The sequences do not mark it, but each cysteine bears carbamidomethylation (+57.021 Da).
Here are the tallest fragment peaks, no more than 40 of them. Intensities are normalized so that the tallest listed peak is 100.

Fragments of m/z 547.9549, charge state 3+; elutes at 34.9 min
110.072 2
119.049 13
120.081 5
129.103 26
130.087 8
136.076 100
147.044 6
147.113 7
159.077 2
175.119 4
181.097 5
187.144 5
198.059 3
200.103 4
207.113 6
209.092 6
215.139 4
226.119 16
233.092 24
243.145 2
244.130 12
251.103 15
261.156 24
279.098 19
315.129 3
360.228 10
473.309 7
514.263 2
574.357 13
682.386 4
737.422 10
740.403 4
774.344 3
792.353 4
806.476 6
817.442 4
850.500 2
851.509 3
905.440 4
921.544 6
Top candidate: YDAQDKALYTLVNK - 99%
PTMs: none
Elemental formula: C74H116N18O24
Matched intensity: 72%
Bonds covered: 9 of 13
Taxon: Homo sapiens
Order not shown by the fragments: Y1-D2, A3-K6
Matched peaks: 129.10: y1-H2O | 130.09: y1-NH3 | 136.08: Imm-Y | 147.11: y1 | 187.14: internal TL-CO | 200.10: internal AQ | 215.14: internal TL | 243.15: y2-H2O | 244.13: y2-NH3 | 251.10: a2 | 261.16: y2 | 279.10: b2 | 315.13: internal DAQ | 360.23: y3 | 473.31: y4 | 574.36: y5 | 682.39: y12^2+ | 737.42: y6 | 774.34: b7-H2O | 792.35: b7 | 850.50: y7 | 905.44: b8 | 921.54: y8

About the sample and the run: Sample source (organism): Homo sapiens. enzyme=trypsin. Fragmentation = HCD.